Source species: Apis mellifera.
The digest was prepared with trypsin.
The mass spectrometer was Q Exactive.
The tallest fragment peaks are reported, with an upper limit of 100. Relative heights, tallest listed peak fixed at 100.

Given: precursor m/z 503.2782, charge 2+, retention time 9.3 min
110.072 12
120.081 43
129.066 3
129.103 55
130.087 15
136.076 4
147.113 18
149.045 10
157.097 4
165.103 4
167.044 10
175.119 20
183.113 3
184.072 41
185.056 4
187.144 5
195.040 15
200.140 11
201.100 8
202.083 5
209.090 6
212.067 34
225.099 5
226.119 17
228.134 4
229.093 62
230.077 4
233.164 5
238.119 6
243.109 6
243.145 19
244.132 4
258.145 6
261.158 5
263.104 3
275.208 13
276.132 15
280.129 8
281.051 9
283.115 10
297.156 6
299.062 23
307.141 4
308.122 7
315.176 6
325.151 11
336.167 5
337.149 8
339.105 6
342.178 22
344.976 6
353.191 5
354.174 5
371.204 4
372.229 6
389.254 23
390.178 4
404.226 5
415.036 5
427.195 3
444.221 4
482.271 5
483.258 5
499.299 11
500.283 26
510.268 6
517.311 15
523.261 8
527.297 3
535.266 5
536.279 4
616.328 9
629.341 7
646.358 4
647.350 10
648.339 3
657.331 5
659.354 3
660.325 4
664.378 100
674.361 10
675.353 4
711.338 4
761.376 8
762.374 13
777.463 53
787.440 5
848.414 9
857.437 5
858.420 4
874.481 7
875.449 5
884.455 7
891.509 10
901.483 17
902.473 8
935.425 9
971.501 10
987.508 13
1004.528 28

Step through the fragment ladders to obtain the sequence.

The precursor ion at m/z 503.2782 carries charge 2+, so its neutral mass is 1004.542 Da.

y series, C-terminal end first, starting from the mass of water plus a proton (19.018):
y1 147.113: +128.095 = K
y2 275.208: +128.095 = K
y3 389.254: +114.046 = N
y4 517.311: +128.057 = Q
y5 664.378: +147.067 = F
y6 777.463: +113.085 = L/I
y7 891.509: +114.046 = N
Delta (MH+ - last y): 114.04 = N

From the N-terminus, the b series, with one proton (1.007) as its origin:
b2 229.093: +228.086 = a gap that could be M + P, or N + N
b3 342.178: +113.085 = L/I

The spectrum is assigned to NNLFQNKK, calculated mass 1004.540 Da. These steps cannot tell L from I.

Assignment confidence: 0.99
Peaks accounted for:
mz,ion
120.081,imm F
129.103,y1-H2O
130.087,y1-NH3
147.113,y1
200.140,NL-CO internal
201.100,a2
212.067,b2-NH3
228.134,NL internal
229.093,b2
233.164,LF-CO internal
243.109,QN internal
243.145,NK internal
261.158,LF internal
275.208,y2
276.132,FQ internal
325.151,b3-NH3
342.178,b3
371.204,QNK internal
372.229,y3-NH3
389.254,y3
390.178,FQN internal
499.299,y4-H2O
500.283,y4-NH3
517.311,y4
647.350,y5-NH3
664.378,y5
777.463,y6
874.481,y7-NH3
891.509,y7